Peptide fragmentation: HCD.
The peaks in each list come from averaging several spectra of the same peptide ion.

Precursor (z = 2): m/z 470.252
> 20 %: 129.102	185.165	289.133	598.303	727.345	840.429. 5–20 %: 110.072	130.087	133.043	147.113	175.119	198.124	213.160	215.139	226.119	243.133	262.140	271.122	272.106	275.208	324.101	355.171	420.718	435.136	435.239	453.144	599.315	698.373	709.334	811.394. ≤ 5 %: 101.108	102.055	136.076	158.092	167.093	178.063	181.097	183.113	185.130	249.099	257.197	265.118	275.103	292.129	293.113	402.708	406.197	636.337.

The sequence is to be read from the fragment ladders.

Converting the precursor at m/z 470.252 (2+) to neutral mass gives 938.489 Da.

For the y series, read from the C-terminus and start from water plus a proton (19.018):
y1 147.113: +128.095 = K
y2 275.208: +128.095 = K
y? 435.239: +160.031 = a gap (could be C + G, in either order)
y? 598.303: +163.064 = Y
y? 727.345: +129.042 = E
y? 840.429: +113.084 = L/I
The whole peptide (MH+) lies 99.07 above the last y ion, matching V

The steps fix VLEY[160.031]KK, where a mass stands for residues that they leave open. L is written for L/I.

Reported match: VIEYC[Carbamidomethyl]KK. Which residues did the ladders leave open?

- C[Carbamidomethyl]: calculated 160.031, observed 160.031
The whole peptide comes to 938.490 Da, against 938.489 measured.

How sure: confident
Fragment matches: y1 = 147.11, y2 = 275.21, y3 = 435.24, y4 = 598.30, y5 = 727.35, y6 = 840.43, y6++ = 420.72, b2 = 213.16, y1-H2O = 129.10, y1-NH3 = 130.09, y2-H2O = 257.20, y5-H2O = 709.33, y5-H2O++ = 355.17, a2 = 185.17, internal IE-CO = 215.14, internal IE = 243.13, internal EY-CO = 265.12, internal EY-H2O = 275.10, internal C[Carbamidomethyl]K = 289.13, internal EY = 293.11, internal YC[Carbamidomethyl] = 324.10, internal IEY = 406.20, internal EYC[Carbamidomethyl]-H2O = 435.14, internal EYC[Carbamidomethyl] = 453.14, K immonium = 101.11, E immonium = 102.06, C(cam) immonium = 133.04, Y immonium = 136.08, y4 iso1 = 599.32